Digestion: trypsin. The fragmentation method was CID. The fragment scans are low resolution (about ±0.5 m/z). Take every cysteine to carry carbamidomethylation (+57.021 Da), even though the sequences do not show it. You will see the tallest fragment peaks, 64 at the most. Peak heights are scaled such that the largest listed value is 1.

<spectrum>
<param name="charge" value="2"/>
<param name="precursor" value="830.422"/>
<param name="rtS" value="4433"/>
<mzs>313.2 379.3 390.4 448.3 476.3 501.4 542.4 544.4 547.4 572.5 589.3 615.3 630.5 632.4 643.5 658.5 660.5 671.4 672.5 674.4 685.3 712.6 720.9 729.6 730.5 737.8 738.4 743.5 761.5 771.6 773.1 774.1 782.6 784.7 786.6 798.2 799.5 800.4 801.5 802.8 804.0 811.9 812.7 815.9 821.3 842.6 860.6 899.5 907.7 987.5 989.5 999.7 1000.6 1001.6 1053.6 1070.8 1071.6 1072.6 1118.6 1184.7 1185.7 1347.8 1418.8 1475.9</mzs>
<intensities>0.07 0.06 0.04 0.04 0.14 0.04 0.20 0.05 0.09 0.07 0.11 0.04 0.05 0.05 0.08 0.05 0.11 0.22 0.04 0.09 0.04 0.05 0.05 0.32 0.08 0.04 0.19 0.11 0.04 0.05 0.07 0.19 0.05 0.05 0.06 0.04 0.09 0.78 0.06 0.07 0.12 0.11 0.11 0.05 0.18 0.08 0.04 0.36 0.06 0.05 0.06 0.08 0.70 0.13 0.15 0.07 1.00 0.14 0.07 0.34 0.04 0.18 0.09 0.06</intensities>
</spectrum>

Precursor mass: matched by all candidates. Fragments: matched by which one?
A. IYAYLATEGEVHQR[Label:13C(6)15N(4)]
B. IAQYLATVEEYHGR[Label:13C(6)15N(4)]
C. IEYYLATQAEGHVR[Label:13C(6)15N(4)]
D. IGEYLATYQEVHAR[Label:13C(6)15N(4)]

B
Count of matched b and y ions: 6 for A, 22 for B, 5 for C and 4 for D.

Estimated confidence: very high
Assigned peaks: 313.2 b3 | 379.3 y3 | 448.3 a4 | 476.3 b4 | 542.4 y4 | 572.5 b5-NH3 | 589.3 b5 | 632.4 a6 | 643.5 b6-NH3 | 660.5 b6 | 671.4 y5 | 672.5 y5 13C | 674.4 y11++ | 729.6 y12-H2O++ or b13-H2O++ | 738.4 y12++ or b13++ | 743.5 b7-H2O | 761.5 b7 | 774.1 y13++ | 800.4 y6 | 801.5 y6 13C | 821.3 parent-H2O++ | 842.6 b8-H2O | 860.6 b8 | 899.5 y7 | 989.5 b9 | 1000.6 y8 | 1001.6 y8 13C | 1053.6 y9-H2O | 1071.6 y9 | 1072.6 y9 13C | 1118.6 b10 | 1184.7 y10 | 1185.7 y10 13C | 1347.8 y11 | 1418.8 b12